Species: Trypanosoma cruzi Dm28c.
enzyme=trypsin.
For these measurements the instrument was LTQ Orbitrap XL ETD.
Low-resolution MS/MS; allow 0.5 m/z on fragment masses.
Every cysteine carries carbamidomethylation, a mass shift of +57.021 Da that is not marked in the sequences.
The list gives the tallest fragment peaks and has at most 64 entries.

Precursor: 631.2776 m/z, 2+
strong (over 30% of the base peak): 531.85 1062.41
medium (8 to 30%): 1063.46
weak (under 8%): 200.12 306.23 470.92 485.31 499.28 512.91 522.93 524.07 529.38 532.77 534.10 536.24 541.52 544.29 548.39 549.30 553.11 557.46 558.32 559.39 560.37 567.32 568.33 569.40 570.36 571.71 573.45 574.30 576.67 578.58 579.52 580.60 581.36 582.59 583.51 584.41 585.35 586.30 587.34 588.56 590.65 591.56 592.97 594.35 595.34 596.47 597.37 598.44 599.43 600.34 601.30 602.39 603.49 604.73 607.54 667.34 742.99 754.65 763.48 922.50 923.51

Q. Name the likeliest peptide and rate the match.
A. AQPSDNDVEMR
P(correct): 0.95

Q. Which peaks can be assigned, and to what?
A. 200.12: b2, 531.85: y9++, 534.10: y4, 595.34: b6-H2O, 1062.41: y9, 1063.46: y9 M+1

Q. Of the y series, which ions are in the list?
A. y4 and y9.

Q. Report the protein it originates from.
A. Kinesin (TCDM_12876, V5AK68), residues 869 to 879.

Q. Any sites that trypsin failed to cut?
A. There are none.

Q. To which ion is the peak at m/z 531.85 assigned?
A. The ion observed at m/z 531.85 is y9++. It represents the last 9 residues (PSDNDVEMR), charge 2+.